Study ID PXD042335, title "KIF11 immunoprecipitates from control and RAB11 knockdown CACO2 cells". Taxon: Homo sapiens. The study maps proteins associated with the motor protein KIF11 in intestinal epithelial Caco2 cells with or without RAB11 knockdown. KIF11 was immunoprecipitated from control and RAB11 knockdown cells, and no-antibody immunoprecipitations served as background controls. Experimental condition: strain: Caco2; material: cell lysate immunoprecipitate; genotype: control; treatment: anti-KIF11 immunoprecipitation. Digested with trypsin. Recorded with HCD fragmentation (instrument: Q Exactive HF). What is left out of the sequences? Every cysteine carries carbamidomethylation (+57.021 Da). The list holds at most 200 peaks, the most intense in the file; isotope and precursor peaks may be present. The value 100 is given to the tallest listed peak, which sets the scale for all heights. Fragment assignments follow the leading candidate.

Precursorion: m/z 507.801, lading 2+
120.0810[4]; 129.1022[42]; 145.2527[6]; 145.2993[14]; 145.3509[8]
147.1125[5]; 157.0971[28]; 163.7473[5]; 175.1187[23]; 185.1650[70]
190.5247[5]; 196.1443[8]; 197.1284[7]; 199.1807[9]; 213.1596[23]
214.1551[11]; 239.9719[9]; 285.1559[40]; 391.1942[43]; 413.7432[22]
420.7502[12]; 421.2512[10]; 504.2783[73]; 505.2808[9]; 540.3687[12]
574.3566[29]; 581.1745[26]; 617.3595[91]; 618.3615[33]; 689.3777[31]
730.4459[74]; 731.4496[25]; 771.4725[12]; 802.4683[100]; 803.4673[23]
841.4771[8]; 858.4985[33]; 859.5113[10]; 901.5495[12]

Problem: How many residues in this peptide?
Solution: Number of residues: 9.

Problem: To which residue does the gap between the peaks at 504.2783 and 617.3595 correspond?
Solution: That is a gap of 113.0812, so it matches leucine or isoleucine (L/I) (residue mass 113.0841).

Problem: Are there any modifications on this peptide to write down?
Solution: No.

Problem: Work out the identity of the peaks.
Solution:
y1 +R 175.1187
y3 +SE 391.1942
y4 +L 504.2783
y5 +L 617.3595
y6 +L 730.4459
y7 +Q 858.4985
b2 +GV 157.0971
b3 +Q 285.1559
y7-17 841.4771
y7-18(2+) 420.7502
a2 129.1022
y7-18(2+) isotope 421.2512
y4 isotope 505.2808
y5 isotope 618.3615
y6 isotope 731.4496

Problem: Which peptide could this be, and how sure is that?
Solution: GVQLLLSER, probability 0.99